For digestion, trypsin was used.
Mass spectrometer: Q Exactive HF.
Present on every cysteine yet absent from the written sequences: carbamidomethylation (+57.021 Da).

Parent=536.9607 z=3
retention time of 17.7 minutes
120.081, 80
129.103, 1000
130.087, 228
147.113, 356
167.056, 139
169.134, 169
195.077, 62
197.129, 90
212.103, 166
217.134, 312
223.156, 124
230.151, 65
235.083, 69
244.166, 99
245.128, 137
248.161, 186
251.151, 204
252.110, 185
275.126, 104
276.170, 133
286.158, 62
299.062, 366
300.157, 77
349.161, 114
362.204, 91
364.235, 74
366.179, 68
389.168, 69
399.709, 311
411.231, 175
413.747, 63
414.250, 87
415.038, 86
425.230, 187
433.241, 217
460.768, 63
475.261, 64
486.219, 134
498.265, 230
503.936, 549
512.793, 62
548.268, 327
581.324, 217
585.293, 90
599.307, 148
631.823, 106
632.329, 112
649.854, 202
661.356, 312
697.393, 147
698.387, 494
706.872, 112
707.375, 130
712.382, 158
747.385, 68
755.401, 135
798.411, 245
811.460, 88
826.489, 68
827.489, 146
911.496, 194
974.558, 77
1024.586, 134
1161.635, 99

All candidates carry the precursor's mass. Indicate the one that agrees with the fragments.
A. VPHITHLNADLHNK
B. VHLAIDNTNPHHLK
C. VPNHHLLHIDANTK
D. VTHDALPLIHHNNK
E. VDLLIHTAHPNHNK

Choice C (VPNHHLLHIDANTK). Matched ions (b and y): 4 for A, 2 for B, 19 for C, 2 for D and 2 for E.

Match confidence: firm, 99%
Assigned peaks: y1 at 147.113, y2 at 248.161, y3 at 362.204, y4 at 433.241, y5 at 548.268, y6 at 661.356, y7 at 798.411, y7^2 at 399.709, y8 at 911.496, y9 at 1024.586, y9^2 at 512.793, y10 at 1161.635, y10^2 at 581.324, y11^2 at 649.854, y12^2 at 706.872, y13^2 at 755.401, y13^3 at 503.936, b2 at 197.129, b5 at 585.293, b7 at 811.460, y1-H2O at 129.103, y1-NH3 at 130.087, y2-H2O at 230.151, a2 at 169.134, internal IDA at 300.157, internal PNH at 349.161, internal HLL at 364.235, internal HID at 366.179, internal NHH at 389.168, internal PNHH at 486.219, internal PNHHL at 599.307, y12^2+i at 707.375